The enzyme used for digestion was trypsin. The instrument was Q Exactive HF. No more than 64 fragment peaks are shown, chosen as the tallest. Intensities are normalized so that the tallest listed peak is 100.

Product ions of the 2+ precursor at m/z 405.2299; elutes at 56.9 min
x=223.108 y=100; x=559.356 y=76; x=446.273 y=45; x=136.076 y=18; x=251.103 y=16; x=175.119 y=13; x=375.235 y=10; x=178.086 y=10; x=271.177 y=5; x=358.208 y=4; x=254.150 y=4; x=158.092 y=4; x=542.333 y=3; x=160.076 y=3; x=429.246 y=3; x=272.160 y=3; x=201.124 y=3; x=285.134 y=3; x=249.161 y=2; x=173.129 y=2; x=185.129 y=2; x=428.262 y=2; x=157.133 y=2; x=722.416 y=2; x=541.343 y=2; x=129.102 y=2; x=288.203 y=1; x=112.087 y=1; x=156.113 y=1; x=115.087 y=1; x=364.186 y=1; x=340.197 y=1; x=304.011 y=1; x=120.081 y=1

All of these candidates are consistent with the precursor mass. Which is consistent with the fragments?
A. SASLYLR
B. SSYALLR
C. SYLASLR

Candidate C: SYLASLR. Matches (b and y ions) = 3 for A, 3 for B and 8 for C.

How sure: 99%
Peaks accounted for:
a2 223.108
y5 559.356
y4 446.273
immonium Y 136.076
b2 251.103
y1 175.119
y3 375.235
y2-NH3 271.177
y3-NH3 358.208
int(LAS-H2O) 254.150
y1-NH3 158.092
y5-NH3 542.333
y4-NH3 429.246
int(LAS) 272.160
int(SL) 201.124
int(SL-CO) 173.129
int(LA) 185.129
y4-H2O 428.262
int(LA-CO) 157.133
y6 722.416
y5-H2O 541.343
y2 288.203
immonium R-NH3 112.087
b3 364.186